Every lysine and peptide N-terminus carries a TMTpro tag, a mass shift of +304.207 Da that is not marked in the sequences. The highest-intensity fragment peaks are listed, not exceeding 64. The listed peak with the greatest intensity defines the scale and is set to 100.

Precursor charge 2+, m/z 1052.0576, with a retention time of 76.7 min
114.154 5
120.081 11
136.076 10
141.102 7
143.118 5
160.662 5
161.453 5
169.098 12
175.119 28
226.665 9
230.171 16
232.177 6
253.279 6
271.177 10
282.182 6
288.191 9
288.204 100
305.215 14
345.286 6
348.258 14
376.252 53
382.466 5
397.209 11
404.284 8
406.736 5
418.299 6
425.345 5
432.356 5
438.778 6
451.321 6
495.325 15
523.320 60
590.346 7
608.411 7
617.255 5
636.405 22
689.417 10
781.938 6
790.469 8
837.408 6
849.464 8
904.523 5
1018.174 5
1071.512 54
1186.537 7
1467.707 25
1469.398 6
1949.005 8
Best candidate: AFIPAIDSFGFETDLR, confident
Calculated monoisotopic mass: 2102.1009 Da
Mass error: -0.1 ppm
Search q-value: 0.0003
Protein match: 116 kDa U5 small nuclear ribonucleoprotein component (EFTUD2, Q15029)
Species: Homo sapiens
Residues whose order the peaks leave open: P4-I6, S8-F9, G10-D14
Identified fragments:
ion	m/z
immonium F	120.081
internal PA-CO	141.102
internal PA	169.098
y(1)+	175.119
y(2)-NH3+	271.177
internal IPA	282.182
y(2)+	288.204
cleaved tag	305.215
a(1)+	348.258
b(1)+	376.252
internal PAID	397.209
a(2)+	495.325
b(2)+	523.320
a(3)+	608.411
b(3)+	636.405
y(7)+	837.408
y(9)+	1071.512
y(10)+	1186.537
y(13)+	1467.707

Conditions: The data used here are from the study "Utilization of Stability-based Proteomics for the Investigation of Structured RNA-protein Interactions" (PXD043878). Sample origin: Homo sapiens. Recorded for this sample: strain: LNCaP; material: nuclear lysate. Protein digestion was performed with trypsin. Instrument and fragmentation method: Orbitrap Exploris 480, HCD.